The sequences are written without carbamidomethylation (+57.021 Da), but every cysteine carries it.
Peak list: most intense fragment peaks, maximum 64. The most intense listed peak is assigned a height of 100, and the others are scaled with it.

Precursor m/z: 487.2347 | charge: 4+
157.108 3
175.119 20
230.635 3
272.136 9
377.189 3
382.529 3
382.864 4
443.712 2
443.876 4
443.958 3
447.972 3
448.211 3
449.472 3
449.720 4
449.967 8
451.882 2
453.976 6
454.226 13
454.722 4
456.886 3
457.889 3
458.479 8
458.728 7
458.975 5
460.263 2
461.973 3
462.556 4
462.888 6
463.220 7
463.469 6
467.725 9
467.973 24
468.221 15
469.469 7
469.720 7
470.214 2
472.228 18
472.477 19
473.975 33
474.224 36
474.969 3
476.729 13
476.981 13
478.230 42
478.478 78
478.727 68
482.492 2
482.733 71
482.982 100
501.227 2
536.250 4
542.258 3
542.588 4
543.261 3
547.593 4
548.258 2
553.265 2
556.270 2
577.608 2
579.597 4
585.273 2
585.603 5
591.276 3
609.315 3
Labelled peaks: y1-H2O 157.108, y1 175.119, y3++ 230.635, b2 272.136, y8+++ 382.529, y8+++ isotope 382.864, b10+++ 457.889, y13++++ 458.479, y13++++ isotope 458.728, y13++++ 2nd isotope 458.975, y3 460.263, parent-H2O++++ 482.733, parent-NH3++++ 482.982, b4 543.261, b12+++ 548.258, b13+++ 591.276
Best match: DRRDEEERERDRER
Confidence in the match: near certain, 99%
PTMs: none
Elemental formula: C73H124N32O31
Matched intensity: 32%
Source protein: Pre-mRNA 3'-end-processing factor FIP1 (LOC113492887, A0A7E5VDM3)
Position in protein: 418-431
Residues the ladder does not order: R3-D4, E7-R10

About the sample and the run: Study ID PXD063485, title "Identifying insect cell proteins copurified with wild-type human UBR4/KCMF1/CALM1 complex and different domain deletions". This one is from Trichoplusia ni. The sample: strain: High Five cells; material: purified recombinant human UBR4/KCMF1/CALM1 complex with copurified insect proteins; extract: HisTrap affinity and size-exclusion purification. Digestion: Asp-N. The mass spectrometer used was Orbitrap Exploris 480, with HCD as the fragmentation method.